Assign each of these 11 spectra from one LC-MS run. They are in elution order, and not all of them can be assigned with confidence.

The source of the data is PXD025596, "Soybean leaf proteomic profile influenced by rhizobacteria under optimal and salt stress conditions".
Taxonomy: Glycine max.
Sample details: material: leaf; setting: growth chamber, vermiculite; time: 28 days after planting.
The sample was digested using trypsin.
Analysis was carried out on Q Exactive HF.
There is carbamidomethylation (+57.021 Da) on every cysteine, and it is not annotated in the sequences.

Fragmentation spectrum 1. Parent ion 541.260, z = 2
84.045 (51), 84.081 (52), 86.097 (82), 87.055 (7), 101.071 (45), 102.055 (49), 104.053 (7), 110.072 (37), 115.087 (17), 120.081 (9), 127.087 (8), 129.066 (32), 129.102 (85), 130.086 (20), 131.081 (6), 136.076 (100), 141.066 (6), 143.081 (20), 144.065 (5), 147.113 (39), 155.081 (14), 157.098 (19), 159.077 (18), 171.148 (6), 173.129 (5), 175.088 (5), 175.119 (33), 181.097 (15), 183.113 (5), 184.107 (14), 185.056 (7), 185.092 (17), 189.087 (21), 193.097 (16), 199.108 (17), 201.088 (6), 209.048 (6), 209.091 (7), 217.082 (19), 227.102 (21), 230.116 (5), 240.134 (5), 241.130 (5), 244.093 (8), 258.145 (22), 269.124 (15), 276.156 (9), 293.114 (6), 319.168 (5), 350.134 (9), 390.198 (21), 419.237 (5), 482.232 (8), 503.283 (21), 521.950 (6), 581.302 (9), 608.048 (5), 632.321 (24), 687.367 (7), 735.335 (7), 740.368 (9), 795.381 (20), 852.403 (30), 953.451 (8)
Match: GATGYELNEK
How sure: 99%
Calculated mass: 1080.5088 Da; Matched intensity: 65%; Bonds covered: 8 of 9; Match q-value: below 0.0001; Order not fixed by the main ion series: G1-A2
Ion assignments:
84.045 51 Imm-E-H2O
84.081 52 Imm-K-NH3
86.097 82 Imm-L/I
87.055 7 Imm-N
101.071 45 a2
102.055 49 Imm-E
104.053 7 none
110.072 37 none
115.087 17 none
120.081 9 none
127.087 8 none
129.066 32 b2
129.102 85 y1-H2O
130.086 20 y1-NH3
131.081 6 int. TG-CO
136.076 100 Imm-Y
141.066 6 int. TG-H2O
143.081 20 none
144.065 5 none
147.113 39 y1
155.081 14 none
157.098 19 none
159.077 18 int. TG
171.148 6 none
173.129 5 none
175.088 5 none
175.119 33 none
181.097 15 none
183.113 5 none
184.107 14 none
185.056 7 none
185.092 17 none
189.087 21 none
193.097 16 none
199.108 17 none
201.088 6 none
209.048 6 none
209.091 7 none
217.082 19 none
227.102 21 none
230.116 5 b3
240.134 5 none
241.130 5 none
244.093 8 int. NE
258.145 22 y2-H2O
269.124 15 b4-H2O
276.156 9 y2
293.114 6 int. YE
319.168 5 none
350.134 9 int. GYE
390.198 21 y3
419.237 5 none
482.232 8 none
503.283 21 y4
521.950 6 none
581.302 9 none
608.048 5 none
632.321 24 y5
687.367 7 none
735.335 7 none
740.368 9 none
795.381 20 y6
852.403 30 y7
953.451 8 y8

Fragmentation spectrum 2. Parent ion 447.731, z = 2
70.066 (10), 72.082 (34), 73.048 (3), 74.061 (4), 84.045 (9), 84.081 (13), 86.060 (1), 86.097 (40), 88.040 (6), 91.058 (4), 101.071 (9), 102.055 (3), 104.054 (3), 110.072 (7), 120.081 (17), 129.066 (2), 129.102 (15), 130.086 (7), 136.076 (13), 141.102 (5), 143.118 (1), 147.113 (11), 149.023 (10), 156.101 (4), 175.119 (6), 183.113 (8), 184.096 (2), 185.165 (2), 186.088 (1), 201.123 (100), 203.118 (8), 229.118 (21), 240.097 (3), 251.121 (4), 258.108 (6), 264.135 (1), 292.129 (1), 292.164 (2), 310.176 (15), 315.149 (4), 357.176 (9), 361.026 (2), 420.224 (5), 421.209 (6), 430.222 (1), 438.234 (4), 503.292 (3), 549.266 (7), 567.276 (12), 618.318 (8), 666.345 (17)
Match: DLVEQYK
How sure: 99%
Calculated mass: 893.4494 Da; Matched intensity: 75%; Bonds covered: 5 of 6; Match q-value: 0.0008; Order not fixed by the main ion series: D1-L2
Ion assignments:
70.066 10 none
72.082 34 Imm-V
73.048 3 none
74.061 4 none
84.045 9 Imm-E-H2O
84.081 13 Imm-K-NH3
86.060 1 none
86.097 40 Imm-L/I
88.040 6 a1
91.058 4 none
101.071 9 Imm-Q
102.055 3 Imm-E
104.054 3 none
110.072 7 none
120.081 17 none
129.066 2 none
129.102 15 y1-H2O
130.086 7 y1-NH3
136.076 13 Imm-Y
141.102 5 none
143.118 1 none
147.113 11 y1
149.023 10 none
156.101 4 none
175.119 6 none
183.113 8 none
184.096 2 none
185.165 2 none
186.088 1 none
201.123 100 a2
203.118 8 none
229.118 21 b2
240.097 3 int. EQ-H2O
251.121 4 none
258.108 6 int. EQ
264.135 1 int. QY-CO
292.129 1 int. QY
292.164 2 y2-H2O
310.176 15 y2
315.149 4 none
357.176 9 int. VEQ
361.026 2 none
420.224 5 y3-H2O
421.209 6 y3-NH3
430.222 1 none
438.234 4 y3
503.292 3 none
549.266 7 y4-H2O
567.276 12 y4
618.318 8 none
666.345 17 y5

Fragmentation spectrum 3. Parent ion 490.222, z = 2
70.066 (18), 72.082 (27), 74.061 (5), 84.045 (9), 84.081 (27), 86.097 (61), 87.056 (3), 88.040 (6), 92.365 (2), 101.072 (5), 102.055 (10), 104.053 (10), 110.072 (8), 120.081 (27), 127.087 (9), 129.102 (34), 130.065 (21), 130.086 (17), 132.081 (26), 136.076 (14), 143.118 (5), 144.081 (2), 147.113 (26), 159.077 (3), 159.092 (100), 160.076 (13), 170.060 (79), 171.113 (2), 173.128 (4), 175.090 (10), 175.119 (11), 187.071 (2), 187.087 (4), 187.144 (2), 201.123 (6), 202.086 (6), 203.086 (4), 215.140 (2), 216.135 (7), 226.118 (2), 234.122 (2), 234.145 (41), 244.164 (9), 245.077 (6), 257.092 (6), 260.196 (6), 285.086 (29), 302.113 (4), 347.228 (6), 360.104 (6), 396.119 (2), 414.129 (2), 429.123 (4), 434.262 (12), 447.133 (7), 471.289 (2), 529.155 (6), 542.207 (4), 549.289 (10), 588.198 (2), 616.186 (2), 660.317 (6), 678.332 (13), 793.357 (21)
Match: WDEDSLSK
How sure: 99%
Calculated mass: 978.4294 Da; Matched intensity: 50%; Bonds covered: 7 of 7; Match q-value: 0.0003; Order not fixed by the main ion series: none
Ion assignments:
70.066 18 none
72.082 27 none
74.061 5 none
84.045 9 Imm-E-H2O
84.081 27 Imm-K-NH3
86.097 61 Imm-L/I
87.056 3 none
88.040 6 Imm-D
92.365 2 none
101.072 5 none
102.055 10 Imm-E
104.053 10 none
110.072 8 none
120.081 27 none
127.087 9 none
129.102 34 y1-H2O
130.065 21 none
130.086 17 y1-NH3
132.081 26 none
136.076 14 none
143.118 5 none
144.081 2 none
147.113 26 y1
159.077 3 none
159.092 100 Imm-W
160.076 13 none
170.060 79 none
171.113 2 none
173.128 4 none
175.090 10 none
175.119 11 none
187.071 2 none
187.087 4 none
187.144 2 none
201.123 6 none
202.086 6 none
203.086 4 none
215.140 2 none
216.135 7 y2-H2O
226.118 2 none
234.122 2 none
234.145 41 y2
244.164 9 none
245.077 6 none
257.092 6 none
260.196 6 none
285.086 29 none
302.113 4 b2
347.228 6 y3
360.104 6 int. DED
396.119 2 none
414.129 2 none
429.123 4 none
434.262 12 y4
447.133 7 int. DEDS
471.289 2 none
529.155 6 none
542.207 4 none
549.289 10 y5
588.198 2 none
616.186 2 none
660.317 6 y6-H2O
678.332 13 y6
793.357 21 y7

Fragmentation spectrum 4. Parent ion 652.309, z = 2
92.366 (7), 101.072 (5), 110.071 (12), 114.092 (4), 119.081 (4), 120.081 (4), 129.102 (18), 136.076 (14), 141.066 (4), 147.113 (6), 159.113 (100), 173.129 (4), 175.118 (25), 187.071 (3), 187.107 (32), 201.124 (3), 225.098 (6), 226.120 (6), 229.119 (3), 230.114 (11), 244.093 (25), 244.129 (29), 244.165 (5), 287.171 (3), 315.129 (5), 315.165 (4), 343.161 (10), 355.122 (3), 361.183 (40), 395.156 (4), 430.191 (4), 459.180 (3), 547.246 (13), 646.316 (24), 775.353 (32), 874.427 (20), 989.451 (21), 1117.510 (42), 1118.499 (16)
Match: SVGADVEVADGER
How sure: 99%
Calculated mass: 1302.6052 Da; Matched intensity: 77%; Bonds covered: 9 of 12; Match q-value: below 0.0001; Order not fixed by the main ion series: S1-V2, A9-D10, G11-E12
Ion assignments:
92.366 7 none
101.072 5 none
110.071 12 none
114.092 4 none
119.081 4 none
120.081 4 none
129.102 18 none
136.076 14 none
141.066 4 none
147.113 6 none
159.113 100 a2
173.129 4 none
175.118 25 y1
187.071 3 int. AD
187.107 32 b2
201.124 3 int. VE-CO
225.098 6 none
226.120 6 b3-H2O
229.119 3 int. VE
230.114 11 none
244.093 25 int. GAD
244.129 29 b3
244.165 5 none
287.171 3 a4
315.129 5 none
315.165 4 b4
343.161 10 int. VGAD
355.122 3 none
361.183 40 y3
395.156 4 none
430.191 4 b5
459.180 3 y4-NH3
547.246 13 y5
646.316 24 y6
775.353 32 y7
874.427 20 y8
989.451 21 y9
1117.510 42 y11
1118.499 16 none

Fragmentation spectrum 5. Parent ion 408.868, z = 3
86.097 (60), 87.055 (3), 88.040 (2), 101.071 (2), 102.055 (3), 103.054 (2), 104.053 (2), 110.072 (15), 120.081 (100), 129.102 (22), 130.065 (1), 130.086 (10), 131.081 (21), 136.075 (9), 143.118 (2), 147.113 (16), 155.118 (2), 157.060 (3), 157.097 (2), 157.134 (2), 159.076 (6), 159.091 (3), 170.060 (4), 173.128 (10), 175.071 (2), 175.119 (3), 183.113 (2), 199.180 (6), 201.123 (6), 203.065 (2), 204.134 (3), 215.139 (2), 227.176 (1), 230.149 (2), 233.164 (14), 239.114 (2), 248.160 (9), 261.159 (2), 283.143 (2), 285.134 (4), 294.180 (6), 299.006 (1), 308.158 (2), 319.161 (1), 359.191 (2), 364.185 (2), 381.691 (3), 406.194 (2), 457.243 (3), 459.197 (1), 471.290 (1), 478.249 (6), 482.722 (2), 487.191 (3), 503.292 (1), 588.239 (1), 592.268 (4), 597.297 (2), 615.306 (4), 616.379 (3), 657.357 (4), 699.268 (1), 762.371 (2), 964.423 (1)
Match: FLSDFHTETK
How sure: 99%
Calculated mass: 1223.5823 Da; Matched intensity: 74%; Bonds covered: 6 of 9; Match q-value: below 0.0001; Order not fixed by the main ion series: F1-L2, S3-D4, T7-E8
Ion assignments:
86.097 60 Imm-L/I
87.055 3 none
88.040 2 Imm-D
101.071 2 none
102.055 3 Imm-E
103.054 2 none
104.053 2 none
110.072 15 Imm-H
120.081 100 Imm-F
129.102 22 y1-H2O
130.065 1 none
130.086 10 y1-NH3
131.081 21 none
136.075 9 none
143.118 2 none
147.113 16 y1
155.118 2 none
157.060 3 none
157.097 2 none
157.134 2 none
159.076 6 none
159.091 3 none
170.060 4 none
173.128 10 int. LS-CO
175.071 2 int. SD-CO
175.119 3 none
183.113 2 int. LS-H2O
199.180 6 none
201.123 6 int. LS
203.065 2 int. SD
204.134 3 none
215.139 2 none
227.176 1 none
230.149 2 y2-H2O
233.164 14 a2
239.114 2 int. HT
248.160 9 y2
261.159 2 b2
283.143 2 none
285.134 4 int. FH
294.180 6 none
299.006 1 none
308.158 2 y5++
319.161 1 none
359.191 2 y3-H2O
364.185 2 none
381.691 3 y6++
406.194 2 none
457.243 3 none
459.197 1 none
471.290 1 none
478.249 6 y4
482.722 2 y8++
487.191 3 int. SDFH
503.292 1 none
588.239 1 none
592.268 4 b5-H2O
597.297 2 y5-H2O
615.306 4 y5
616.379 3 none
657.357 4 none
699.268 1 none
762.371 2 y6
964.423 1 none

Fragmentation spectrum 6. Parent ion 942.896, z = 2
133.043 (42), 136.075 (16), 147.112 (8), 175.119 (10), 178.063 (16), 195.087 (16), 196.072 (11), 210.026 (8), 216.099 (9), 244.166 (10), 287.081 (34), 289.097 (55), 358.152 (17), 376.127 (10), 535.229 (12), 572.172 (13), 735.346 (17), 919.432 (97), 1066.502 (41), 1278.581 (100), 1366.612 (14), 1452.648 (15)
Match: GSCQSSPDFPSSLCNNK
How sure: 90%
Calculated mass: 1883.7778 Da; Matched intensity: 77%; Bonds covered: 7 of 16; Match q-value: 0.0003; Order not fixed by the main ion series: G1-Q4, P7-D8, P10-S11, S12-L13, C14-N16
Ion assignments:
133.043 42 Imm-C(cam)
136.075 16 none
147.112 8 y1
175.119 10 none
178.063 16 none
195.087 16 none
196.072 11 none
210.026 8 none
216.099 9 int. QS
244.166 10 none
287.081 34 b3-H2O
289.097 55 int. CQ
358.152 17 none
376.127 10 int. SCQ
535.229 12 y4
572.172 13 none
735.346 17 y6
919.432 97 y8
1066.502 41 y9
1278.581 100 y11
1366.612 14 none
1452.648 15 y13

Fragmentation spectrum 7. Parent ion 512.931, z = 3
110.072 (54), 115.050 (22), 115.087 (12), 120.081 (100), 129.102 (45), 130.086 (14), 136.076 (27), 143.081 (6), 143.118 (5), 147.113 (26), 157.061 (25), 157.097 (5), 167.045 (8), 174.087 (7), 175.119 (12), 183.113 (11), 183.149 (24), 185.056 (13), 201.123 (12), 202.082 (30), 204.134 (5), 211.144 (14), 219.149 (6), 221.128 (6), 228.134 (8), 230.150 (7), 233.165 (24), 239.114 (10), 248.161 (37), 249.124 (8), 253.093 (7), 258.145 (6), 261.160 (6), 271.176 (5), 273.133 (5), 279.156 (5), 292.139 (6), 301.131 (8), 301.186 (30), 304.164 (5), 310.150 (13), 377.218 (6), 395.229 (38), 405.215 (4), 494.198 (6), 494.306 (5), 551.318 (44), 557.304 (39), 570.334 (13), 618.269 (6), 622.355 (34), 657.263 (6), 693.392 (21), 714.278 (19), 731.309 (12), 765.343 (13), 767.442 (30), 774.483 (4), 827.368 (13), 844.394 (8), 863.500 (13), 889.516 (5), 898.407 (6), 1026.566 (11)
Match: SNATHYGLAAGVFTK
How sure: 98%
Calculated mass: 1535.7732 Da; Matched intensity: 67%; Bonds covered: 10 of 14; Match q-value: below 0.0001; Order not fixed by the main ion series: S1-N2, A3-H5, G11-V12
Ion assignments:
110.072 54 Imm-H
115.050 22 none
115.087 12 int. AA-CO
120.081 100 Imm-F
129.102 45 y1-H2O
130.086 14 y1-NH3
136.076 27 Imm-Y
143.081 6 int. AA
143.118 5 none
147.113 26 y1
157.061 25 none
157.097 5 int. GV
167.045 8 none
174.087 7 a2
175.119 12 none
183.113 11 none
183.149 24 none
185.056 13 b2-NH3
201.123 12 none
202.082 30 b2
204.134 5 none
211.144 14 none
219.149 6 none
221.128 6 int. FT-CO
228.134 8 int. AGV
230.150 7 y2-H2O
233.165 24 none
239.114 10 int. TH
248.161 37 y2
249.124 8 int. FT
253.093 7 none
258.145 6 none
261.160 6 none
271.176 5 none
273.133 5 int. HY-CO
279.156 5 none
292.139 6 int. ATH-H2O
301.131 8 int. HY
301.186 30 none
304.164 5 int. GVF
310.150 13 int. ATH
377.218 6 y3-H2O
395.229 38 y3
405.215 4 int. YGLA
494.198 6 b5-NH3
494.306 5 none
551.318 44 y5
557.304 39 none
570.334 13 none
618.269 6 none
622.355 34 y6
657.263 6 b6-NH3
693.392 21 y7
714.278 19 b7-NH3
731.309 12 b7
765.343 13 none
767.442 30 none
774.483 4 none
827.368 13 b8-NH3
844.394 8 b8
863.500 13 y9
889.516 5 none
898.407 6 b9-NH3
1026.566 11 y10

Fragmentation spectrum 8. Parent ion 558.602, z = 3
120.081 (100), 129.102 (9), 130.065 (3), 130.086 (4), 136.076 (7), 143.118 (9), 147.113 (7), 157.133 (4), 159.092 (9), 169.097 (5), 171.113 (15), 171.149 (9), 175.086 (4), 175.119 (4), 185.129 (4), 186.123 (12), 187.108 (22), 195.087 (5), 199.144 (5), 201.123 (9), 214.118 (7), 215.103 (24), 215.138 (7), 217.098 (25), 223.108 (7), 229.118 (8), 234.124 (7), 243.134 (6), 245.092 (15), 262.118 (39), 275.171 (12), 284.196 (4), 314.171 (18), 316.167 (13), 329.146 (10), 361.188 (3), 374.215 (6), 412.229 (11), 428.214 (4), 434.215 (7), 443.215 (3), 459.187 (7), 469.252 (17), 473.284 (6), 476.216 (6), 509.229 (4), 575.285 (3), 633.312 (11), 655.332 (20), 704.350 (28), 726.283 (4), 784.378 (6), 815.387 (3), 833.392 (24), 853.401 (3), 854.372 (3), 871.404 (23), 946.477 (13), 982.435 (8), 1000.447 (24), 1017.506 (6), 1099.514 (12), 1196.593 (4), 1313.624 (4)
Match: FNVDVVESEWGHGAK
How sure: 99%
Calculated mass: 1672.7845 Da; Matched intensity: 68%; Bonds covered: 12 of 14; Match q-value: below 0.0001; Order not fixed by the main ion series: F1-N2, G13-A14
Ion assignments:
120.081 100 Imm-F
129.102 9 y1-H2O
130.065 3 none
130.086 4 y1-NH3
136.076 7 none
143.118 9 none
147.113 7 y1
157.133 4 none
159.092 9 Imm-W
169.097 5 none
171.113 15 none
171.149 9 int. VV-CO
175.086 4 none
175.119 4 none
185.129 4 none
186.123 12 int. NV-CO
187.108 22 int. VD-CO
195.087 5 int. GH
199.144 5 int. VV
201.123 9 y2-NH3
214.118 7 int. NV
215.103 24 int. VD
215.138 7 none
217.098 25 none
223.108 7 none
229.118 8 int. VE
234.124 7 a2
243.134 6 none
245.092 15 b2-NH3
262.118 39 b2
275.171 12 y3
284.196 4 none
314.171 18 int. VDV
316.167 13 none
329.146 10 int. NVD
361.188 3 b3
374.215 6 none
412.229 11 y4
428.214 4 int. NVDV
434.215 7 none
443.215 3 int. DVVE
459.187 7 b4-NH3
469.252 17 y5
473.284 6 none
476.216 6 b4
509.229 4 none
575.285 3 b5
633.312 11 none
655.332 20 y6
704.350 28 none
726.283 4 none
784.378 6 y7
815.387 3 none
833.392 24 none
853.401 3 y8-H2O
854.372 3 y8-NH3
871.404 23 y8
946.477 13 none
982.435 8 y9-H2O
1000.447 24 y9
1017.506 6 none
1099.514 12 y10
1196.593 4 none
1313.624 4 y12
Probably co-isolated: VALEACVQAR, 2+, precursor 558.79. Ions: 171.113 (b2), 175.119 (y1), 284.196 (b3), 374.215 (y3), 473.284 (y4), 633.312 (y5), 704.350 (y6), 833.392 (y7), 946.477 (y8)

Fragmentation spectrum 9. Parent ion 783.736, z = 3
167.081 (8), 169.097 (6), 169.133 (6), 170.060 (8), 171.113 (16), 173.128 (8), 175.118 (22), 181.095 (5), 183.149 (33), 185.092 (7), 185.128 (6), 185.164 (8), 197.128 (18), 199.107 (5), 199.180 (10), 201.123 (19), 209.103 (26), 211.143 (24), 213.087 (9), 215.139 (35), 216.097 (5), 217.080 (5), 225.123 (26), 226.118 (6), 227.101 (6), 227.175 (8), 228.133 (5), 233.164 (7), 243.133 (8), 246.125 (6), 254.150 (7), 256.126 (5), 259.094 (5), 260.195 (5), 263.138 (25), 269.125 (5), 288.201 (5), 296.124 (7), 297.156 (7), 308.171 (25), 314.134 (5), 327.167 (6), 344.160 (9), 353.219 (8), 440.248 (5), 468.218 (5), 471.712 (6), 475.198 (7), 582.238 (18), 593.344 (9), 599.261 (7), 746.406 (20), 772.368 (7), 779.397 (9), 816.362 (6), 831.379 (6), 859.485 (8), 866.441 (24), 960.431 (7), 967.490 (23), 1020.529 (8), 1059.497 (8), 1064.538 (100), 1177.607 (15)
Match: NGPAQMPYTVLLPTSGEGLTFR
How sure: 99%
Calculated mass: 2348.1835 Da; Matched intensity: 34%; Bonds covered: 12 of 21; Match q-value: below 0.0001; Order not fixed by the main ion series: N1-P3, A4-Q5, P7-T9, G16-E17, G18-F21
Ion assignments:
167.081 8 none
169.097 6 none
169.133 6 none
170.060 8 none
171.113 16 none
173.128 8 none
175.118 22 y1
181.095 5 none
183.149 33 none
185.092 7 none
185.128 6 none
185.164 8 none
197.128 18 none
199.107 5 none
199.180 10 none
201.123 19 none
209.103 26 none
211.143 24 none
213.087 9 none
215.139 35 none
216.097 5 none
217.080 5 none
225.123 26 none
226.118 6 int. GPA
227.101 6 none
227.175 8 none
228.133 5 none
233.164 7 none
243.133 8 none
246.125 6 none
254.150 7 none
256.126 5 none
259.094 5 none
260.195 5 none
263.138 25 none
269.125 5 b3
288.201 5 none
296.124 7 none
297.156 7 int. PAQ
308.171 25 none
314.134 5 none
327.167 6 none
344.160 9 none
353.219 8 none
440.248 5 none
468.218 5 b5
471.712 6 none
475.198 7 none
582.238 18 b6-NH3
593.344 9 y5
599.261 7 b6
746.406 20 none
772.368 7 none
779.397 9 y7
816.362 6 none
831.379 6 none
859.485 8 none
866.441 24 y8
960.431 7 b9
967.490 23 y9
1020.529 8 none
1059.497 8 b10
1064.538 100 y10
1177.607 15 y11

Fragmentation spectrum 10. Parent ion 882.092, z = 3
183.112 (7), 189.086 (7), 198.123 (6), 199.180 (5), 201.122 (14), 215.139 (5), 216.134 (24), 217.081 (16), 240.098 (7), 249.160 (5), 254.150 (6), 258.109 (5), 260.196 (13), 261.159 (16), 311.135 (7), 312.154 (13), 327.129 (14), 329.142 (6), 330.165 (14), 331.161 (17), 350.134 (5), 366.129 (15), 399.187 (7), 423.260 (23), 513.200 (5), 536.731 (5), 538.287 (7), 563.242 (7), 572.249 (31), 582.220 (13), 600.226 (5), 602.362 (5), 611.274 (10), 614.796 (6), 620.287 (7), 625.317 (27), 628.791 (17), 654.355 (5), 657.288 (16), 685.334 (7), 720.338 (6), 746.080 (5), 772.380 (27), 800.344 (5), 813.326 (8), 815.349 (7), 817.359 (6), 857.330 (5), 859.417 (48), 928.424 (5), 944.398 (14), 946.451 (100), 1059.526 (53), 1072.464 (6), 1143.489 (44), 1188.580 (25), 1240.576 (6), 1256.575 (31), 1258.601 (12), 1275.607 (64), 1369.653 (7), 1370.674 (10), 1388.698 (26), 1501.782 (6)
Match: SKDPNDGTEQALLSELSSFSDYIK
How sure: 99%
Calculated mass: 2643.2552 Da; Matched intensity: 85%; Bonds covered: 18 of 23; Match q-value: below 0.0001; Order not fixed by the main ion series: S1-K2, P4-D6, G7-T8, I23-K24
Ion assignments:
183.112 7 int. LS-H2O
189.086 7 int. SE-CO
198.123 6 b2-H2O
199.180 5 none
201.122 14 int. LS
215.139 5 none
216.134 24 b2
217.081 16 int. SE
240.098 7 int. EQ-H2O
249.160 5 none
254.150 6 none
258.109 5 int. EQ
260.196 13 y2
261.159 16 none
311.135 7 none
312.154 13 int. LSE-H2O
327.129 14 int. DPN
329.142 6 b6++
330.165 14 int. LSE
331.161 17 b3
350.134 5 int. FSD
366.129 15 int. SDY
399.187 7 none
423.260 23 y3
513.200 5 int. FSDY
536.731 5 b10++
538.287 7 y4
563.242 7 b11-H2O++
572.249 31 b11++
582.220 13 none
600.226 5 none
602.362 5 none
611.274 10 none
614.796 6 none
620.287 7 b12-NH3++
625.317 27 y5
628.791 17 b12++
654.355 5 none
657.288 16 b6
685.334 7 b13++
720.338 6 b14-NH3++
746.080 5 none
772.380 27 y6
800.344 5 none
813.326 8 none
815.349 7 b8
817.359 6 none
857.330 5 none
859.417 48 y7
928.424 5 none
944.398 14 b9
946.451 100 y8
1059.526 53 y9
1072.464 6 b10
1143.489 44 b11
1188.580 25 y10
1240.576 6 b23-H2O++
1256.575 31 b12
1258.601 12 none
1275.607 64 y11
1369.653 7 b13
1370.674 10 y12-H2O
1388.698 26 y12
1501.782 6 y13

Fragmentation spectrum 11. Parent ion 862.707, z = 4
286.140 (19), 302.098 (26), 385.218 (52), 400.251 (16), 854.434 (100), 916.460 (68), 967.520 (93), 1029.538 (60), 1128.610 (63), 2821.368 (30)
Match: LGDGNKPTAIIGDVADDLNLDLVVISMEAIHTK
How sure: 60%
Ion assignments:
286.140 19 b3
302.098 26 int. ADD
385.218 52 y3
400.251 16 none
854.434 100 b9
916.460 68 y8
967.520 93 b10
1029.538 60 y9
1128.610 63 y10
2821.368 30 none